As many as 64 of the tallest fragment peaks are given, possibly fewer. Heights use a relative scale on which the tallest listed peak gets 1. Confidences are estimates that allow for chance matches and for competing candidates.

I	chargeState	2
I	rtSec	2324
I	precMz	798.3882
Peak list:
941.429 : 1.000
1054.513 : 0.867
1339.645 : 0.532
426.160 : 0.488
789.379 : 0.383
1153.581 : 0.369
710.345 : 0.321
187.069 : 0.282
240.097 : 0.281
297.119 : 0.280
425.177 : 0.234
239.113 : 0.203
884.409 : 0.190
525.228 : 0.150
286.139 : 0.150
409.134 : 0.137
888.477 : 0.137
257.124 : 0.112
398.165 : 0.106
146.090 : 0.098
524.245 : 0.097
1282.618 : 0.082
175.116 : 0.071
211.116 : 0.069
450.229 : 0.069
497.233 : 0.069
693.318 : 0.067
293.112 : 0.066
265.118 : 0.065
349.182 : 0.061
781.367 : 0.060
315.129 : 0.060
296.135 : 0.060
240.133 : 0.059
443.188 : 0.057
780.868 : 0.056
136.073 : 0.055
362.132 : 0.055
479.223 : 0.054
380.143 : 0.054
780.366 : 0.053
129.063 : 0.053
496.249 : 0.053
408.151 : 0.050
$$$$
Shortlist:
#1 QQGEVLGSSPYTSSR (very high, 99%)
Mods: none | Elemental formula: C66H106N20O26 | Monoisotopic mass: 1594.7587 Da | Error: +2.0 ppm | Bonds covered: 10 of 14 | Species: Homo sapiens | Order not shown by the fragments: P10-Y11
Matched peaks: 136.07 is imm(Y) | 175.12 is y1 | 239.11 is b2-H2O | 240.10 is b2-NH3 | 257.12 is b2 | 265.12 is int YT | 286.14 is int GEV | 296.14 is b3-H2O | 297.12 is b3-NH3 | 315.13 is int QGE | 349.18 is y3 | 425.18 is b4-H2O | 426.16 is b4-NH3 | 443.19 is b4 | 450.23 is y4 | 524.25 is b5-H2O | 525.23 is b5-NH3 | 693.32 is y6-NH3 | 710.35 is y6 | 789.38 is parent-H2O(2+) | 884.41 is y8 | 941.43 is y9 | 1054.51 is y10 | 1153.58 is y11 | 1282.62 is y12 | 1339.65 is y13

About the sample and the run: Species sampled: Homo sapiens. Which fragmentation method? HCD.